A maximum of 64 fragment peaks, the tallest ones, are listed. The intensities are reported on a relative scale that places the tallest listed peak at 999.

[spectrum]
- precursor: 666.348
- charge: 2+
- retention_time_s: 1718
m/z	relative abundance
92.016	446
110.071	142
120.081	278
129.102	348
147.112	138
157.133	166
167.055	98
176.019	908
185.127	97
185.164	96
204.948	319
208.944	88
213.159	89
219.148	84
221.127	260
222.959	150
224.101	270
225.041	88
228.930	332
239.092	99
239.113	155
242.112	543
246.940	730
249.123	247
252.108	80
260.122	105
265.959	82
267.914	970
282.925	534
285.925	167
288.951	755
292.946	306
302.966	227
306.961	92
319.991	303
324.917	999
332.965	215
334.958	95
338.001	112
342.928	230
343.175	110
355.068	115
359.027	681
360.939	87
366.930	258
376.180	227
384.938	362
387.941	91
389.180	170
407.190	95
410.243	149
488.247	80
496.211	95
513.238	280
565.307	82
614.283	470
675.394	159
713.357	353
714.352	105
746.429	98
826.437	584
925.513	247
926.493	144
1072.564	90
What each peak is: 147.11 is y1 +K | 376.18 is y3 +ND | 513.24 is y4 +H | 614.28 is y5 +T | 713.36 is y6 +V | 826.44 is y7 +I | 925.51 is y8 +V | 1072.56 is y9 +F | 260.12 is b3 +GTT | 407.19 is b4 +F | 129.10 is y1-H2O | 496.21 is y4-NH3 | 242.11 is b3-H2O | 389.18 is b4-H2O | 488.25 is b5-H2O | 110.07 is imm(H) | 120.08 is imm(F)
Best match: GTTFVIVTHNDK, very strong
Calculated mass: 1330.6881 Da | Intensity explained: 26% | Protein: Lipoprotein-releasing system, ATP-binding protein LolD (lolD, A0A0K2GCM8) | Protein positions: 192-203

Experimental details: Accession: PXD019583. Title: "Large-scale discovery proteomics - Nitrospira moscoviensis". This one is from Nitrospira moscoviensis. The peptides result from digestion with trypsin. For these measurements the instrument was Q Exactive.